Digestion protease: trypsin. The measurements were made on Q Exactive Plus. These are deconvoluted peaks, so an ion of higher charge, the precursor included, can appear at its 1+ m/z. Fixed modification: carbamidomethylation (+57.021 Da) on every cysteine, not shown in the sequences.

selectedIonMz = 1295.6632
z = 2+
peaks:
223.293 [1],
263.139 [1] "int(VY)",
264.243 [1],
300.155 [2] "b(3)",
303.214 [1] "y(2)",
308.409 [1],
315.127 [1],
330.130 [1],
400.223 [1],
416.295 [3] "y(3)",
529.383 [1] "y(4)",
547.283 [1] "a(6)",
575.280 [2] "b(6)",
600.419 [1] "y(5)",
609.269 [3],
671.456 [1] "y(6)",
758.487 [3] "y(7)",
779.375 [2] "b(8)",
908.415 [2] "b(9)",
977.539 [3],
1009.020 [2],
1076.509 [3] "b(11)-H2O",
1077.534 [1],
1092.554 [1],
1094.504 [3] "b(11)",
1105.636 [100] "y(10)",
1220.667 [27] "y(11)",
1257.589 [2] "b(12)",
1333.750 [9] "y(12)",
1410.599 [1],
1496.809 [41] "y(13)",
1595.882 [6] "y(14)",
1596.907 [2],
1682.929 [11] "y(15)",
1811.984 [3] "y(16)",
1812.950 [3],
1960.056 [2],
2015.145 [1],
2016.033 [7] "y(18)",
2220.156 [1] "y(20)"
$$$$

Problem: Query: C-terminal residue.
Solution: Lysine, i.e. K.

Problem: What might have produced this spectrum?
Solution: LADAGFGFESVYIDPSYSAAILRK
Estimated confidence: high, 99%

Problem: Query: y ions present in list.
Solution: y2, y3, y4, y5, y6, y7, y10, y11, y12, y13, y14, y15, y16, y18 and y20.